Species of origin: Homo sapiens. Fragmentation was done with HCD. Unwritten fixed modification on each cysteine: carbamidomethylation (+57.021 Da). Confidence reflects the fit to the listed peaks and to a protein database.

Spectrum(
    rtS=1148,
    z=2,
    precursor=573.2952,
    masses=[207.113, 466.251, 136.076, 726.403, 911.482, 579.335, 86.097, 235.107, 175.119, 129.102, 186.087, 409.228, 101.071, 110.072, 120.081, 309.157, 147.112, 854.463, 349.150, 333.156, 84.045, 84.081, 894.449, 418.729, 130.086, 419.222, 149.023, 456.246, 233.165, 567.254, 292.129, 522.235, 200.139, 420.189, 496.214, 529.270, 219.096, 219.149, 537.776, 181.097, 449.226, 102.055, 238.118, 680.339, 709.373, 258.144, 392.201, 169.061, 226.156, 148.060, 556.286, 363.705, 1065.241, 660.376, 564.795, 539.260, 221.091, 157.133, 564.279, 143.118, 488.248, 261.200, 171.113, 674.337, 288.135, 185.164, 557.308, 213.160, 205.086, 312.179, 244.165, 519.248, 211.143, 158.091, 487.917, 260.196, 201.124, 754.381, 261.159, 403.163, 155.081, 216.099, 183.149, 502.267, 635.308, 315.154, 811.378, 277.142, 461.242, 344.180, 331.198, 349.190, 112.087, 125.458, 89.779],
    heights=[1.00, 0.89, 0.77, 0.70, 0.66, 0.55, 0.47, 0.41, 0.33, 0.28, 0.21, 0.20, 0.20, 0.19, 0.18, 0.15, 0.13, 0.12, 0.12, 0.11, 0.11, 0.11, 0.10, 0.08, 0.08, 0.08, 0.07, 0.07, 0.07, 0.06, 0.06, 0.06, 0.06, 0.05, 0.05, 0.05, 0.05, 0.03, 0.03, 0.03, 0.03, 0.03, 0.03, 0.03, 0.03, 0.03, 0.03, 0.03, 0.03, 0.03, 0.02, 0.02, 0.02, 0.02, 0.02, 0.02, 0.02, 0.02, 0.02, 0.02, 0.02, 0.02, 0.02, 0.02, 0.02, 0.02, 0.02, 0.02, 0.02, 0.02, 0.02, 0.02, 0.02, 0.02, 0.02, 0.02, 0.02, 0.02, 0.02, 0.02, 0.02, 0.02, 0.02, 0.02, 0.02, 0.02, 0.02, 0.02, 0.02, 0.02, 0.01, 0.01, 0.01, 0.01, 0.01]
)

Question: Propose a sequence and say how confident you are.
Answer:
1) AYGQFIGPHR: 99%

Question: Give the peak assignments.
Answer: 207.113 = a2; 466.251 = y4; 136.076 = immonium Y; 726.403 = y6; 911.482 = y8; 579.335 = y5; 86.097 = immonium L/I; 235.107 = b2; 175.119 = y1; 186.087 = internal GQ; 409.228 = y3; 101.071 = immonium Q; 110.072 = immonium H; 120.081 = immonium F; 854.463 = y7; 349.150 = internal YGQ; 333.156 = internal GQF; 84.045 = immonium Q-NH3; 894.449 = y8-NH3; 419.222 = y7-NH3^2+; 456.246 = y8^2+; 233.165 = internal FI-CO; 567.254 = b5; 292.129 = b3; 420.189 = b4; 537.776 = y9^2+; 449.226 = y4-NH3; 680.339 = b6; 709.373 = y6-NH3; 392.201 = y3-NH3; 363.705 = y6^2+; 539.260 = a5; 221.091 = internal YG; 143.118 = internal IG-CO; 171.113 = internal IG; 312.179 = y2; 158.091 = y1-NH3; 261.159 = internal FI; 403.163 = b4-NH3; 155.081 = internal GP; 112.087 = immonium R-NH3